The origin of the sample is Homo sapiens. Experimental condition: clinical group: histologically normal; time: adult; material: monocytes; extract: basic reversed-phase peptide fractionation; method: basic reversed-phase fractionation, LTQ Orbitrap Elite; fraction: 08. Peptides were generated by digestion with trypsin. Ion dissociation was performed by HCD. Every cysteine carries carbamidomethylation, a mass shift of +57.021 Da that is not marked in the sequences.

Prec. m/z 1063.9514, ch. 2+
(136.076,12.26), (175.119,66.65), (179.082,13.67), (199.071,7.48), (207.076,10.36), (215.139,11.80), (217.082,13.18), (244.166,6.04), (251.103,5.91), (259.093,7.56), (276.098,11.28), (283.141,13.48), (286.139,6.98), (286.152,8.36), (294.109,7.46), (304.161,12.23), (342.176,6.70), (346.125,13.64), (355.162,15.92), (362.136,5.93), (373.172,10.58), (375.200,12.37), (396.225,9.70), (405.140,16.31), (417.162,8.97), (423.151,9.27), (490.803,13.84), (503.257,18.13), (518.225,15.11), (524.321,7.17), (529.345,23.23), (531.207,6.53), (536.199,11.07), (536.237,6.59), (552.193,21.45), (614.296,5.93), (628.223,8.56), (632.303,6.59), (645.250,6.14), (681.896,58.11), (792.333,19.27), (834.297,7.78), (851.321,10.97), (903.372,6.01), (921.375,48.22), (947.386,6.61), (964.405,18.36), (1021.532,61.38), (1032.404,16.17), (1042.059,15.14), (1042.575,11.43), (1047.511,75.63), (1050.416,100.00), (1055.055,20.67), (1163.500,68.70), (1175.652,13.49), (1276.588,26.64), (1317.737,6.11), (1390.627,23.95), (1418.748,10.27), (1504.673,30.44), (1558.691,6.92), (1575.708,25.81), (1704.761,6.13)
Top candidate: (carb)-YSEEANNLIEECEQAER (confident, 99%)
Mods: carbamylation on the N-terminus
Formula: C85H131N25O37S
Monoisotopic mass: 2125.8858 Da
Backbone bonds with an ion: 16 of 16
Protein: ERO1-like protein alpha (ERO1A, Q96HE7)
Protein positions: 120-136
Species: Homo sapiens
Observed mass: 2125.888 Da
Order taken from the database: none
Labelled peaks: 136.076: Imm-Y, 175.119: y1, 179.082: a1, 199.071: int. SE-H2O, 207.076: b1, 217.082: int. SE, 259.093: int. EE, 276.098: b2-H2O, 286.152: y2-H2O, 294.109: b2, 304.161: y2, 342.176: int. NNL, 346.125: int. SEE, 375.200: y3, 405.140: b3-H2O, 417.162: int. SEEA, 423.151: b3, 503.257: y4, 552.193: b4, 614.296: y5-H2O, 632.303: y5, 792.333: y6, 834.297: b7-NH3, 851.321: b7, 903.372: y7-H2O, 921.375: y7, 947.386: b8-NH3, 964.405: b8, 1032.404: y8-H2O, 1050.416: y8, 1163.500: y9, 1276.588: y10, 1390.627: y11, 1504.673: y12, 1558.691: y13-NH3, 1575.708: y13, 1704.761: y14